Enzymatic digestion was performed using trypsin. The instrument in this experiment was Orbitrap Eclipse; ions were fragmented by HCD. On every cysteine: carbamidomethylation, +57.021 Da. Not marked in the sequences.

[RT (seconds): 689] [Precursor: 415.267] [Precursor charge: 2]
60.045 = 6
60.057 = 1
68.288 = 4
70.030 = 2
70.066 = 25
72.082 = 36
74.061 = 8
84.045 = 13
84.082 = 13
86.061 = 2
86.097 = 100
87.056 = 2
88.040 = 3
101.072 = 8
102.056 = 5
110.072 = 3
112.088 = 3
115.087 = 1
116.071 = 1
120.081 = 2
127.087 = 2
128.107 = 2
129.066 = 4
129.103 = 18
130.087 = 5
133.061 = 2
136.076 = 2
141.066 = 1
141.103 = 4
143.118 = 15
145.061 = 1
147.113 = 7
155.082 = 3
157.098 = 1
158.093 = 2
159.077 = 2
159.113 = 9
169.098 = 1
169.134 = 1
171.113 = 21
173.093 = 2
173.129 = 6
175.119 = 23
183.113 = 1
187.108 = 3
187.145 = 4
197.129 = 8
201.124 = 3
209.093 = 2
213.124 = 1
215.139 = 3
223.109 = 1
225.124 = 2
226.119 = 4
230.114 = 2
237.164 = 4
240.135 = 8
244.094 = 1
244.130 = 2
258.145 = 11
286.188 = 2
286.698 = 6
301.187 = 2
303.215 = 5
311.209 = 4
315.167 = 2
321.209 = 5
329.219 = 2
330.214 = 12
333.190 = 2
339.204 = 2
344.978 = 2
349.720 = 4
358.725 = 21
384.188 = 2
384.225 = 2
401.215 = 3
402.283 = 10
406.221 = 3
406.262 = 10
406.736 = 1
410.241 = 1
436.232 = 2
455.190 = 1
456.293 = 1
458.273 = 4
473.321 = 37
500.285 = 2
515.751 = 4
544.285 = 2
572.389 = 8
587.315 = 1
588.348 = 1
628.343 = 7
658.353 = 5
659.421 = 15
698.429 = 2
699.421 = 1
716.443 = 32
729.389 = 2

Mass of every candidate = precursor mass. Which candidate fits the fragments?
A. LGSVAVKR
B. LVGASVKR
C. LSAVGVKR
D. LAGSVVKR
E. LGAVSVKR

Option A.

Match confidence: secure, 99%
Assignments: Imm-S = 60.045 | Imm-V = 72.082 | Imm-K-NH3 = 84.082 | Imm-L/I = 86.097 | Imm-R-NH3 = 112.088 | a2+ = 143.118 | internal-GS = 145.061 | y1-NH3+ = 158.093 | internal-SV-CO = 159.113 | internal-SV-H2O = 169.098 | b2+ = 171.113 | y1+ = 175.119 | internal-SV = 187.108 | internal-GSV-H2O = 226.119 | y4++ = 237.164 | b3-H2O+ = 240.135 | internal-GSV = 244.130 | b3+ = 258.145 | y2-NH3+ = 286.188 | y5++ = 286.698 | y2+ = 303.215 | internal-GSVA = 315.167 | y6-H2O++ = 321.209 | y6++ = 330.214 | b4-H2O+ = 339.204 | y7-H2O++ = 349.720 | y7++ = 358.725 | y3+ = 402.283 | parent-H2O++ = 406.262 | b5-H2O+ = 410.241 | y4-NH3+ = 456.293 | y4+ = 473.321 | y5+ = 572.389 | y6+ = 659.421 | y7-H2O+ = 698.429 | y7-NH3+ = 699.421 | y7+ = 716.443